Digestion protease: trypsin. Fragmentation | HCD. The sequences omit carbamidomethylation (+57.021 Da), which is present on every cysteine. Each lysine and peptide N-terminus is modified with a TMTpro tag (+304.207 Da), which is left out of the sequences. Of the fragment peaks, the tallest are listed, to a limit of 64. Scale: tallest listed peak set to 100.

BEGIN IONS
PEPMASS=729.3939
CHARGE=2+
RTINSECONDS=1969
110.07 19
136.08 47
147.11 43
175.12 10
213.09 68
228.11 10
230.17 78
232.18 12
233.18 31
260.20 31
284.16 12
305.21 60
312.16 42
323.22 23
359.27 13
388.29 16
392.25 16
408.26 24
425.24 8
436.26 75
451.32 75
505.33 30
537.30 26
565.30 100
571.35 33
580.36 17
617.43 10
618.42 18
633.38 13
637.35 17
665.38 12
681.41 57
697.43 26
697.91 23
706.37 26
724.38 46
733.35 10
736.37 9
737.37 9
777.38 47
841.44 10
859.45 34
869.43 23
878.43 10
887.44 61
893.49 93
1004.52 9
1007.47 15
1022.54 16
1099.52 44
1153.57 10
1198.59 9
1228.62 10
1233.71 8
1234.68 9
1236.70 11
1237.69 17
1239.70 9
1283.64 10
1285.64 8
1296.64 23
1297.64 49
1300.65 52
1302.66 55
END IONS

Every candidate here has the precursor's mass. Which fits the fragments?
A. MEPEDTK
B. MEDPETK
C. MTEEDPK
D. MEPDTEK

Candidate D: MEPDTEK. Ion types: b and y; matched: 6 for A, 8 for B, 5 for C and 10 for D.

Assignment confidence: almost certain
Fragment ions: whole tag at 305.21, a1 at 408.26, b1 at 436.26, y1 at 451.32, a2 at 537.30, b2 at 565.30, y2 at 580.36, y3 at 681.41, b4 at 777.38, b5 at 878.43, y5 at 893.49, y6-H2O at 1004.52, b6 at 1007.47, y6 at 1022.54